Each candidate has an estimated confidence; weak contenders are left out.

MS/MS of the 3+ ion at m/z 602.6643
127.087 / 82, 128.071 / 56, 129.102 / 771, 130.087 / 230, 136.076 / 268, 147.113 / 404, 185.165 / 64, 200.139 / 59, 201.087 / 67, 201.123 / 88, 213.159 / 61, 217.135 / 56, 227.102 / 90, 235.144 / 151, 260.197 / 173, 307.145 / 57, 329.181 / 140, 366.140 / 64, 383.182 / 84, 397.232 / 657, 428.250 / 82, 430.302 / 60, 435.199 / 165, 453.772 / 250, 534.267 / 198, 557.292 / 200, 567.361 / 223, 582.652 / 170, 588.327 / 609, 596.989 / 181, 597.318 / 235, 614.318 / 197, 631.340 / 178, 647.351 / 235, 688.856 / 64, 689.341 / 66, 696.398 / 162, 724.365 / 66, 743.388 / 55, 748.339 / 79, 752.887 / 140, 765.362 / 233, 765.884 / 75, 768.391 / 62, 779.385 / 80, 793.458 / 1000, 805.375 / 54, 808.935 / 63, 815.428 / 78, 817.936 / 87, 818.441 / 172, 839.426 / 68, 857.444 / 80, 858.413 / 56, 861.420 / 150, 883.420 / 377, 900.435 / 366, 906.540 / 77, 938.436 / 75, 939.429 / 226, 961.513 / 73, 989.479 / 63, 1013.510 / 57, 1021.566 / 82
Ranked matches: {"KAEVEGK(carb)DLPEHAVLK": 0.95, "(carb)-KAEVEGKDLPEHAVLK": 0.05}
Calculated mass: 1804.9683 Da
Error: +1.5 ppm
Backbone bonds with an ion: 14 of 15
Source protein: Heterogeneous nuclear ribonucleoprotein U (HNRNPU, Q00839)
Position in protein: 620-635
Measured neutral mass: 1804.971 Da
Annotated peaks for the leading candidate: 147.113 [y1 +K]; 260.197 [y2 +L]; 430.302 [y4 +AV]; 567.361 [y5 +H]; 696.398 [y6 +E]; 793.458 [y7 +P]; 397.232 [y7^2]; 906.540 [y8 +L]; 453.772 [y8^2]; 1021.566 [y9 +D]; 200.139 [b2 +KA]; 329.181 [b3 +E]; 428.250 [b4 +V]; 557.292 [b5 +E]; 614.318 [b6 +G]; 900.435 [b8 +K(carb)D]; 724.365 [b13^2]; 129.102 [y1-H2O]; 130.087 [y1-NH3]; 588.327 [y10-NH3^2]; 768.391 [b7-NH3]; 883.420 [b8-NH3]; 596.989 [precursor-NH3^3]; 185.165 [internal VL-CO]; 201.087 [internal AE]; 213.159 [internal VL]; 227.102 [internal PE]; 435.199 [internal PEHA]; 534.267 [internal PEHAV]; 647.351 [internal PEHAVL]; 597.318 [precursor-NH3^3 iso1]

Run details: Sampled organism(s): Homo sapiens. Recorded for this sample: strain: LoVo. Peptides were generated by digestion with trypsin. Fragmentation was carried out by HCD.